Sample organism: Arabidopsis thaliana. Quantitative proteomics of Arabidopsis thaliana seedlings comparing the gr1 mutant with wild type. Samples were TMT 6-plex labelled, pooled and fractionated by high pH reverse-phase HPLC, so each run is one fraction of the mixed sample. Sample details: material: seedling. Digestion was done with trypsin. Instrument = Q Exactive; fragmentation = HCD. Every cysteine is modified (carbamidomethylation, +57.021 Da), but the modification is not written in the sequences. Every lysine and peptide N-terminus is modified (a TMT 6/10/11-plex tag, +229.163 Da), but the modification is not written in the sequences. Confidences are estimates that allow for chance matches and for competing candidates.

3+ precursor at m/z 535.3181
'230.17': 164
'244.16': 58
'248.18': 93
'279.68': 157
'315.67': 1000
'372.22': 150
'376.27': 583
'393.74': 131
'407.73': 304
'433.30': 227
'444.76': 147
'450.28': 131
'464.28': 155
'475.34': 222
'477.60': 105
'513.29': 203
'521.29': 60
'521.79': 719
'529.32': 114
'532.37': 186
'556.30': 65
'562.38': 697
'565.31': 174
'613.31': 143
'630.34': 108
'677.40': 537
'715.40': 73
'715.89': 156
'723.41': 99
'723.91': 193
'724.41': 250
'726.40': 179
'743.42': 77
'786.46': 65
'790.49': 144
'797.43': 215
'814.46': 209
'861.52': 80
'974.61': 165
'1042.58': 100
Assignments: 315.67 b3++, 521.79 b7++, 562.38 y3, 376.27 y1, 677.40 y4, 407.73 b5++, 475.34 y2, 797.43 b5-NH3, 814.46 b5, 726.40 b4-NH3, 565.31 b8++, 974.61 y7, 230.17 cleaved tag, 464.28 b6++, 372.22 b4++, 790.49 y5, 613.31 b3-NH3, 529.32 prec-H2O+++, 630.34 b3, 1042.58 b7, 861.52 y6, 743.42 b4, 556.30 b8-H2O++, 786.46 a5
Peptide: REDLALDSVK
Confidence in the match: 99%
Precursor mass error: -1.4 ppm
Matched intensity: 74%
Bonds covered: 7 of 9